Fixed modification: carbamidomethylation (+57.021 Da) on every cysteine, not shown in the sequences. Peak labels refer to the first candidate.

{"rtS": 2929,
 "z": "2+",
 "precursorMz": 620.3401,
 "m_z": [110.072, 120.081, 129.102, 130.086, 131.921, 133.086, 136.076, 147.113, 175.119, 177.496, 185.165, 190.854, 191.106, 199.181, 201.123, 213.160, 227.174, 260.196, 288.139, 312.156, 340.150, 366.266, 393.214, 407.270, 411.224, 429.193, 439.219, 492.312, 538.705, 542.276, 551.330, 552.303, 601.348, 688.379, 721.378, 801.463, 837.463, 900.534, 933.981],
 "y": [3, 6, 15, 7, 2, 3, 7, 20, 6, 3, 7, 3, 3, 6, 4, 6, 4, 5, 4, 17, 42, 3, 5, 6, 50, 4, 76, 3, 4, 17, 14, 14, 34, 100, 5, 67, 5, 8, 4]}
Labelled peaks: 110.072 is H immonium, 120.081 is F immonium, 129.102 is y1-H2O, 130.086 is y1-NH3, 147.113 is y1, 185.165 is int IV-CO, 201.123 is int LS, 213.160 is int IV, 260.196 is y2, 312.156 is a3, 340.150 is b3, 407.270 is y3, 411.224 is a4, 439.219 is b4, 552.303 is b5, 601.348 is y5, 688.379 is y6, 801.463 is y7, 900.534 is y8
Putative IDs: {"[-17.0265]-QDIVLSGHFIK": 0.99}
Chemical formula: C58H90N14O16; Theoretical neutral mass: 1238.6659 Da; Organism: Homo sapiens

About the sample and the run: Organism of origin: Homo sapiens. Peptides were produced with trypsin as the protease. For these spectra the fragmentation method was HCD.